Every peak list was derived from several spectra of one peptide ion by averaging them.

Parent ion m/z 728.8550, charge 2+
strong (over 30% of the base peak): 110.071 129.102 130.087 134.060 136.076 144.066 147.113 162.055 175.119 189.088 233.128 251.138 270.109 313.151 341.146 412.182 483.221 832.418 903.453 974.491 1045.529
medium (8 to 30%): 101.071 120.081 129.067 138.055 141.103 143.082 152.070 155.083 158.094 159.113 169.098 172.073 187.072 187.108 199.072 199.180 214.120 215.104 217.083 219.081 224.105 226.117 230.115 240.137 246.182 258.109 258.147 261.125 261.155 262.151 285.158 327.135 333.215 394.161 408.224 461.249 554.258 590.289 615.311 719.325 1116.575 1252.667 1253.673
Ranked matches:
1) E(-18.01)SAAAAAALEEQASR, high
PTMs: cyclisation to pyroglutamate on E1; Monoisotopic mass: 1455.6954 Da
Ions assigned: b4 341.146, y1 175.119, b5 412.182, y9 974.491, y8 903.453, a4 313.151, y10 1045.529, b6 483.221, y7 832.418, b3 270.109, y6 719.325, y5 590.289, immonium Q 101.071, y1-NH3 158.094, y11 1116.575, b7 554.258, internal AAA 214.120, internal SAA 230.115, y4 461.249, b2 199.072, internal AAAA 285.158, y2 262.151

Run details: The sample was sourced from Escherichia coli. MS/MS fragmentation: HCD.